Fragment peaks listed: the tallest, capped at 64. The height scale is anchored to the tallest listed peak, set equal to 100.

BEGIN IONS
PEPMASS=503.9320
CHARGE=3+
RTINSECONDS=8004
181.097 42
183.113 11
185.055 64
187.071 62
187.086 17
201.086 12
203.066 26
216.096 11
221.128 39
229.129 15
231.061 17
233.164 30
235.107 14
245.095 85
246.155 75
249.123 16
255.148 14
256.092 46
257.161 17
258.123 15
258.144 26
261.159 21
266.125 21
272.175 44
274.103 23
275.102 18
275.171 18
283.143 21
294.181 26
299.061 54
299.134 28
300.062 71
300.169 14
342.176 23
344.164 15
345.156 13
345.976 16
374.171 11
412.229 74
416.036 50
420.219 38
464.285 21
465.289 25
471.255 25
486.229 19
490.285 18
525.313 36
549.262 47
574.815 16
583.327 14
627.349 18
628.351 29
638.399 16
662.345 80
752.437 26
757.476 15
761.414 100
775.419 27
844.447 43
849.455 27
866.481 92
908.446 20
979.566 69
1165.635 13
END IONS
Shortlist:
* ADSAWLNNLLHQK	99%
Molecular formula: C67H104N20O20; Theoretical neutral mass: 1508.7736 Da; Error: +0.4 ppm; Matched intensity: 31%; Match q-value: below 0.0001; Protein: Penicillin-binding protein 1 (ponA, Q8KFZ4)
Peak identities:
187.071  b2
256.092  b3-H2O
257.161  y2-H2O
258.144  y2-NH3
274.103  b3
275.171  y2
342.176  int LNN
345.156  int SAW
412.229  y3
490.285  y8++
525.313  y4
574.815  y9-NH3++
583.327  y9++
638.399  y5
752.437  y6
849.455  y7-NH3
866.481  y7
979.566  y8
1165.635  y9

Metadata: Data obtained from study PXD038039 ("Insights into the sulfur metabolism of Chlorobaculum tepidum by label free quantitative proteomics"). The origin of the sample is Chlorobaculum tepidum TLS. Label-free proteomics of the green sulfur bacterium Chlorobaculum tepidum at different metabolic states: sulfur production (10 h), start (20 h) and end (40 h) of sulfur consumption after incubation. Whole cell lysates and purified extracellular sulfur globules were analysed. Sample details: material: whole cell lysate; time: 40 hours post incubation. For digestion, trypsin was used. Precursor fragmentation: HCD.